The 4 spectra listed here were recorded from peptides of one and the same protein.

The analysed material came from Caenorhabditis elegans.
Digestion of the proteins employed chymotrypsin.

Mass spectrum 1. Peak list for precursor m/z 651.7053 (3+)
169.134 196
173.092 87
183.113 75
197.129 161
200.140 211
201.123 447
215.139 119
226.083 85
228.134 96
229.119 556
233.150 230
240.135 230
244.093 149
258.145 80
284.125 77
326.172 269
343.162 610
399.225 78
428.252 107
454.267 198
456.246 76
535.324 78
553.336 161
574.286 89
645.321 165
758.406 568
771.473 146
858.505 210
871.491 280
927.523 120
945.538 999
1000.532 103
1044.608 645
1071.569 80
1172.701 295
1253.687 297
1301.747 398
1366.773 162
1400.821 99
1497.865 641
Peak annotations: 771.473 y7 | 858.505 y8 | 945.538 y9 | 1044.608 y10 | 1172.701 y11 | 1301.747 y12 | 1400.821 y13 | 1497.865 y14 | 927.523 y17(2+) | 229.119 b2 | 343.162 b3 | 456.246 b4 | 201.123 a2 | 428.252 a4 | 169.134 int PV-28 | 197.129 int PV | 200.140 int NL-28 | 226.083 int EN-18 | 228.134 int NL | 240.135 int EK-18 | 244.093 int EN | 258.145 int EK | 326.172 int PVE | 454.267 int PVEK | 553.336 int PVEKV
Best match: VENLPVEKVSSGERIAIL (confidence 99%)

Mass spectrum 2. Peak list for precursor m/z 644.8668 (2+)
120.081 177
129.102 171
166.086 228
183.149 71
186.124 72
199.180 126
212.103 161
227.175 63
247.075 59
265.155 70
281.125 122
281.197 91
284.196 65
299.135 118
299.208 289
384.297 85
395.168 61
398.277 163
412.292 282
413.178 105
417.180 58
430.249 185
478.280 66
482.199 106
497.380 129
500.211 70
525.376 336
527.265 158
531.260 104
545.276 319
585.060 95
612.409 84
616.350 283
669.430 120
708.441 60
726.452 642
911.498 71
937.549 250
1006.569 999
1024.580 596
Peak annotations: 166.086 y1 | 265.155 y2 | 186.124 b2 | 299.208 b3 | 412.292 b4 | 525.376 b5 | 612.409 b6 | 669.430 b7 | 726.452 b8 | 937.549 b10 | 1024.580 b11 | 545.276 y5-18 | 281.197 b3-18 | 708.441 b8-18 | 1006.569 b11-18 | 384.297 a4 | 497.380 a5 | 199.180 int II-28 | 212.103 int PN | 227.175 int II | 281.125 int PNS-18 | 284.196 int GII | 299.135 int PNS | 120.081 imm F
Best match: KGIIISGGPNSVF (confidence 99%)

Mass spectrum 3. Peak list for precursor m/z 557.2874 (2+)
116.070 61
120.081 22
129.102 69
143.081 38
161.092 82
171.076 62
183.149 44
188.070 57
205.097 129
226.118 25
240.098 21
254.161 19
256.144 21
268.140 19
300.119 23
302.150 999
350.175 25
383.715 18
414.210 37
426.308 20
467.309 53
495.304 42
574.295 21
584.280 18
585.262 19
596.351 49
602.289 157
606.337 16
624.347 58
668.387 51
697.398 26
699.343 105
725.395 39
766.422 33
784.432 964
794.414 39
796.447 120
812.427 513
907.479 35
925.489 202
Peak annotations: 205.097 y1 | 302.150 y2 | 668.387 y5 | 796.447 y6 | 925.489 y7 | 602.289 b5 | 699.343 b6 | 350.175 b6(2+) | 812.427 b7 | 907.479 y7-18 | 171.076 b2-18 | 300.119 b3-18 | 584.280 b5-18 | 585.262 b5-17 | 794.414 b7-18 | 161.092 a2 | 574.295 a5 | 784.432 a7 | 254.161 int RP | 414.210 int EQR | 495.304 int QRPI
Best match: STEQRPIPW (confidence 99%)

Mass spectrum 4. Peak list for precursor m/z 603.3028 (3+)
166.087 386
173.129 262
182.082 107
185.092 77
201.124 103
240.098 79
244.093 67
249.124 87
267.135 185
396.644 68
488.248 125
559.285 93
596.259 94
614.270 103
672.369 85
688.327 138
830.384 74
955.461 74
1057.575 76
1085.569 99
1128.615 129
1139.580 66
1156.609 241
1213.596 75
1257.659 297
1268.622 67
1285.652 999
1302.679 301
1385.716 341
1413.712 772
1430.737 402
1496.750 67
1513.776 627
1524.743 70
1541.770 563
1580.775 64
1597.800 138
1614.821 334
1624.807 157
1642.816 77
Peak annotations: 166.087 y1 | 267.135 y2 | 201.124 b2 | 688.327 b6 | 1085.569 b9 | 1156.609 b10 | 1285.652 b11 | 1413.712 b12 | 1541.770 b13 | 1642.816 b14 | 249.124 y2-18 | 955.461 b8-17 | 1139.580 b10-17 | 1268.622 b11-17 | 1524.743 b13-17 | 1624.807 b14-18 | 173.129 a2 | 1057.575 a9 | 1128.615 a10 | 1257.659 a11 | 1385.716 a12 | 1513.776 a13 | 1614.821 a14
Best match: SLSERDRQLAEQQTF (confidence 99%)

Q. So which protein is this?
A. Probable GMP synthase [glutamine-hydrolyzing] (gmps-1, Q09580).

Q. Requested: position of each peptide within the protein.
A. VENLPVEKVSSGERIAIL (47-64), KGIIISGGPNSVF (104-116), SLSERDRQLAEQQTF (532-546), STEQRPIPW (574-582).

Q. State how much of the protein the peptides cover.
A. Sequence coverage is 7% (55 of 745 residues).